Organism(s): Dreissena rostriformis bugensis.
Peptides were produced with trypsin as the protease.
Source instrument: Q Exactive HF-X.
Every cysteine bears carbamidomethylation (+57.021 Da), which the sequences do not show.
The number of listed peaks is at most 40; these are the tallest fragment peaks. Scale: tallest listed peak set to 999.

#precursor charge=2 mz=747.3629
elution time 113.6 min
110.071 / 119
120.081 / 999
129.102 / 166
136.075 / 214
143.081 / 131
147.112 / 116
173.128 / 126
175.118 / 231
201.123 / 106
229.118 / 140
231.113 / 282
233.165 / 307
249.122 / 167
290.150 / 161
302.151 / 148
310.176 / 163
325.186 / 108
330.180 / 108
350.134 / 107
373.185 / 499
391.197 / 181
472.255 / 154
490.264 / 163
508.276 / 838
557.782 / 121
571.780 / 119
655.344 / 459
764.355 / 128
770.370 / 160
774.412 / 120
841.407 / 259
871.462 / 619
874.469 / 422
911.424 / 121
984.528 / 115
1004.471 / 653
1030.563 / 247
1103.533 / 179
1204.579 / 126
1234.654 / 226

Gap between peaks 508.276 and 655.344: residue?
Delta = 147.068; match: phenylalanine (F) (residue mass 147.068).

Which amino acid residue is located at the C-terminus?
K, that is, lysine.

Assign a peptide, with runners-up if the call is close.
AAFTVYADFPTYK (0.90)

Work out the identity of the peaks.
147.112 [y1 +K], 310.176 [y2 +Y], 508.276 [y4 +PT], 655.344 [y5 +F], 770.370 [y6 +D], 841.407 [y7 +A], 1004.471 [y8 +Y], 1103.533 [y9 +V], 1204.579 [y10 +T], 143.081 [b2 +AA], 290.150 [b3 +F], 391.197 [b4 +T], 490.264 [b5 +V], 129.102 [y1-H2O], 373.185 [b4-H2O], 472.255 [b5-H2O], 173.128 [internal TV-CO], 201.123 [internal TV], 231.113 [internal FT-H2O], 249.122 [internal FT], 350.134 [internal YAD], 120.081 [immonium F], 136.075 [immonium Y]

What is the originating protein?
Cathepsin B-like cysteine proteinase (DPMN_021154, A0A9D4SAV5, Dreissena polymorpha), residues 254 to 266 (shared; other genes: 1).

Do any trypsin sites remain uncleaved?
None were missed.

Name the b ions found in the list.
b2, b3, b4 and b5.

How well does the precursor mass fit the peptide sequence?
The calculated m/z comes out at 747.3692, for an error of -8.4 ppm.